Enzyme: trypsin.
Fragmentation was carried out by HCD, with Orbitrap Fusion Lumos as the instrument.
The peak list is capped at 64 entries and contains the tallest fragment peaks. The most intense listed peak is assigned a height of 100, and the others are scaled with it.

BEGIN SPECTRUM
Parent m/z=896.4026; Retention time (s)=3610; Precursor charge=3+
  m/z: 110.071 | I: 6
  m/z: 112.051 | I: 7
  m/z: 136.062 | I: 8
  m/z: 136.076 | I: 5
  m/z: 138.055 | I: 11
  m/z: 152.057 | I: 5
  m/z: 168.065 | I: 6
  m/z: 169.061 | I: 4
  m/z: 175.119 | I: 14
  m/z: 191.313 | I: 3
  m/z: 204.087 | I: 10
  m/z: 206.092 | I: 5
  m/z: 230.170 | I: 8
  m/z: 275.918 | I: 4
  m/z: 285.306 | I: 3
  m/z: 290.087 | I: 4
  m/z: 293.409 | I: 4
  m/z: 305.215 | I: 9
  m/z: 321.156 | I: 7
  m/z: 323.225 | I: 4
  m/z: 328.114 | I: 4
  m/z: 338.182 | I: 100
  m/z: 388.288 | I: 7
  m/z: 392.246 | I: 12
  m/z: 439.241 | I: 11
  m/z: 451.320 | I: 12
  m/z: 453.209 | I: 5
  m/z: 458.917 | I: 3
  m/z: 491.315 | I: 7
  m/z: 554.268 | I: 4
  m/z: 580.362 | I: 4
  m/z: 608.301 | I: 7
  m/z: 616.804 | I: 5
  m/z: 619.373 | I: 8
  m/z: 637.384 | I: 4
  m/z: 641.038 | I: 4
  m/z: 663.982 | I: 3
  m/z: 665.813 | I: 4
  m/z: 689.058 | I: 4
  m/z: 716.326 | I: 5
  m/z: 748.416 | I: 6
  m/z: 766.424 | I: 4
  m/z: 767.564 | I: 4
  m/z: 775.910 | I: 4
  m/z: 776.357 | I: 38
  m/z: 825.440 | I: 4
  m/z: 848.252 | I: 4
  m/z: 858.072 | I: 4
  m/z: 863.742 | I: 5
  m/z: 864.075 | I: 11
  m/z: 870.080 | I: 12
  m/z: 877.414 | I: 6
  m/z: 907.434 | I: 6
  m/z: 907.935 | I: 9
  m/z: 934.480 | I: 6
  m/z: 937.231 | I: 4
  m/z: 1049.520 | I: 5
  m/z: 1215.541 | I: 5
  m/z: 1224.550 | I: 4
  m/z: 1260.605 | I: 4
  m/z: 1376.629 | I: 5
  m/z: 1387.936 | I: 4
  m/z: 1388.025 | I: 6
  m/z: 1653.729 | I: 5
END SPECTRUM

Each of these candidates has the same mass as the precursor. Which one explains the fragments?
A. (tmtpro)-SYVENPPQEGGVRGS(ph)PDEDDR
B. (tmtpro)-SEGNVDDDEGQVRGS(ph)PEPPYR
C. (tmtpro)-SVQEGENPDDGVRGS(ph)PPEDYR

It's C: (tmtpro)-SVQEGENPDDGVRGS(ph)PPEDYR.

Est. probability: 99%
Interpreted peaks: 136.08: imm(Y), 175.12: y1, 305.22: tag ion, 321.16: y2-NH3, 328.11: int. PDD, 338.18: y2, 392.25: b1, 453.21: y3, 491.32: b2, 619.37: b3, 748.42: b4, 776.36: y6, 863.74: prec-H3PO4+++, 864.08: prec-H3PO4+++ M+1, 907.43: b15-H3PO4++, 907.94: b15-H3PO4++ M+1, 934.48: b6, 1260.61: b9